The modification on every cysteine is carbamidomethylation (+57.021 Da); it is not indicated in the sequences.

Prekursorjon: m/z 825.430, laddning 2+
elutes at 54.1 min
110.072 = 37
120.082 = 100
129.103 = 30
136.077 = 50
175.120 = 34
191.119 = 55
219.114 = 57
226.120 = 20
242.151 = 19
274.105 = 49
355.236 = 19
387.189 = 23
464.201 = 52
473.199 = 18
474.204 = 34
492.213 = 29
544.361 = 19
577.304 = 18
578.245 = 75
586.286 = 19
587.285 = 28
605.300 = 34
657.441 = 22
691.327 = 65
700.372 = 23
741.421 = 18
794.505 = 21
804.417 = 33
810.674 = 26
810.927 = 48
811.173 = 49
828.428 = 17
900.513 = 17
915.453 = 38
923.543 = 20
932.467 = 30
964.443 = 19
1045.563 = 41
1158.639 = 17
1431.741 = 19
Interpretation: FATGDIIQIINKDDS (99%)
PTMs: none
Share of listed intensity explained: 66%
Bonds covered: 8 of 14
Protein: 55 kDa erythrocyte membrane protein (MPP1, Q00013)
Position in protein: 186-200
Organism: Homo sapiens
Observed mass: 1648.845 Da
Order taken from the database: F1-A2, T3-D5, K12-S15
Interpreted peaks:
120.082 F immonium
191.119 a2
219.114 b2
242.151 internal IQ
274.105 internal TGD
355.236 internal IIQ
387.189 internal TGDI
464.201 y4
473.199 internal NKDD
474.204 b5-H2O
492.213 b5
577.304 a6
578.245 y5
587.285 b6-H2O
605.300 b6
691.327 y6
700.372 b7-H2O
804.417 y7
828.428 b8-H2O
915.453 y8-NH3
932.467 y8
1045.563 y9
1158.639 y10
1431.741 y13

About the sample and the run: Organism of origin: Homo sapiens. Fragmentation technique: HCD.